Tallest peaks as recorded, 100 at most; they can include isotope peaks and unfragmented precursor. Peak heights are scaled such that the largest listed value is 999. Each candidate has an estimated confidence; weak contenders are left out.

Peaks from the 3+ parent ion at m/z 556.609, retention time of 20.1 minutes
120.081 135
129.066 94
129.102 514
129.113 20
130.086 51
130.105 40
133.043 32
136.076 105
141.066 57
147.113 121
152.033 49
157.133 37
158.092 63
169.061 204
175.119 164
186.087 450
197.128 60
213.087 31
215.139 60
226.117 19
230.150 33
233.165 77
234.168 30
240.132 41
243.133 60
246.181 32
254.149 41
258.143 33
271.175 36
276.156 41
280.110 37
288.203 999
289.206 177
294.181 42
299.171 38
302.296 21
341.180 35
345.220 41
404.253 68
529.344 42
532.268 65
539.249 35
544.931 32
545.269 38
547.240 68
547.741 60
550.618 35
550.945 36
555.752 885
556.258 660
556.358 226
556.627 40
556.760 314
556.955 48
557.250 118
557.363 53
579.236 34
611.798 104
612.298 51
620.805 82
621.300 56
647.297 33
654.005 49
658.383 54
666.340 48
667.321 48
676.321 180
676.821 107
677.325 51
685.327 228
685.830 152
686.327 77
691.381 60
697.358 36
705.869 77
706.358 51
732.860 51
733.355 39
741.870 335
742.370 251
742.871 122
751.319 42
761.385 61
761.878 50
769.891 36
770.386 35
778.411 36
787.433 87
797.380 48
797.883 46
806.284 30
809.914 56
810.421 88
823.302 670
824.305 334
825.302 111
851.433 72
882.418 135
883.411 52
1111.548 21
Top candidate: GQIEETKSEFDKEK (prob. 99%)
Modified residues: none
Intensity explained: 35%
Bond coverage: 8 of 13
Order not shown by the fragments: G1-Q2, E5-K7, S8-E9, F10-D11
Peak assignments:
- 147.113: y1
- 276.156: y2
- 404.253: y3
- 666.340: y5
- 882.418: y7
- 620.805: y10 2+
- 685.327: y11 2+
- 741.870: y12 2+
- 186.087: b2
- 299.171: b3
- 129.102: y1-H2O
- 130.086: y1-NH3
- 258.143: y2-H2O
- 611.798: y10-H2O 2+
- 676.321: y11-H2O 2+
- 732.860: y12-H2O 2+
- 797.380: y13-NH3 2+
- 169.061: b2-NH3
- 539.249: b5-H2O
- 158.092: a2
- 271.175: a3
- 120.081: immonium F
- 130.105: y1-H2O M+1
- 612.298: y10-H2O 2+ M+1
- 676.821: y11-H2O 2+ M+1
- 677.325: y11-H2O 2+ M+2
- 685.830: y11 2+ M+1
- 686.327: y11 2+ M+2
- 733.355: y12-H2O 2+ M+1
- 742.370: y12 2+ M+1
- 742.871: y12 2+ M+2
- 797.883: y13-NH3 2+ M+1

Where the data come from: The protease used was trypsin.